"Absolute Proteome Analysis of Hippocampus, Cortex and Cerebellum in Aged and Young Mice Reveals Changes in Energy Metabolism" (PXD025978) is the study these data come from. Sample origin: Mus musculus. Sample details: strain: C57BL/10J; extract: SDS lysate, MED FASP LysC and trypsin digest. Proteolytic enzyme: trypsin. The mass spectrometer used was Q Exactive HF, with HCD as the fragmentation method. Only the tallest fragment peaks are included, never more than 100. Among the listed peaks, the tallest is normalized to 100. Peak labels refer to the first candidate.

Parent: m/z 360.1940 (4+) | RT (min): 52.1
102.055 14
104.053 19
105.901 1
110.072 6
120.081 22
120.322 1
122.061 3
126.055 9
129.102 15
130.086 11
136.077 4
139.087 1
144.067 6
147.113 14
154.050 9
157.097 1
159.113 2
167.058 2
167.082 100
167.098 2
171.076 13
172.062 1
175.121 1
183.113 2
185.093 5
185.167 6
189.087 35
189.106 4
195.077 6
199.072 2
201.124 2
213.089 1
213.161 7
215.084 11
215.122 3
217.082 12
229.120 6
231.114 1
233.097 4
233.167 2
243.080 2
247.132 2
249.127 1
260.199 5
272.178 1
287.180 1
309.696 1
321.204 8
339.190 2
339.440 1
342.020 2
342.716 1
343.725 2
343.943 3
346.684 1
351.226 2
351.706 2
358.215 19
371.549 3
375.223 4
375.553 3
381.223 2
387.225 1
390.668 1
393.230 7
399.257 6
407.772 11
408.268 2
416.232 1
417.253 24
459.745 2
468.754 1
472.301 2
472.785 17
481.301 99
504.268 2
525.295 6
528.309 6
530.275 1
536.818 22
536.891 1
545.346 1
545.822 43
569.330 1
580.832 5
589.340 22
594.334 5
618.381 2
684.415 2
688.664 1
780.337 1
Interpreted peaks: 481.301 = y(7)++, 545.822 = y(8)++, 189.087 = SE-CO internal, 536.818 = y(8)-H2O++, 589.340 = y(9)++, 120.081 = imm(F), 104.053 = imm(M), 472.785 = y(7)-NH3++, 129.102 = y(1)-H2O, 102.055 = a(1), 147.113 = y(1), 217.082 = SE internal, 130.086 = y(1)-NH3, 407.772 = y(6)++, 321.204 = y(7)+++, 393.230 = y(9)+++, 399.257 = y(6)-NH3++, 528.309 = y(4)-NH3, 260.199 = y(2), 580.832 = y(9)-NH3++, 233.097 = a(2), 243.080 = b(2)-H2O, 472.301 = y(7)-H2O++, 351.226 = y(5)++, 199.072 = SE-H2O internal, 684.415 = y(5)-NH3, 272.178 = y(6)+++, 342.716 = y(5)-NH3++, 545.346 = y(4)
First choice: EMSEFIRERIK
Certainty: confident
Other possibilities: none in contention
Formula: C62H104N18O19S
Monoisotopic mass: 1436.7446 Da
Precursor error: +1.6 ppm
Share of listed intensity explained: 56%
Backbone bonds with an ion: 8 of 10
Taxon: Mus musculus
Measured neutral mass: 1436.747 Da
Residues whose order the peaks leave open: E1-M2, E8-R9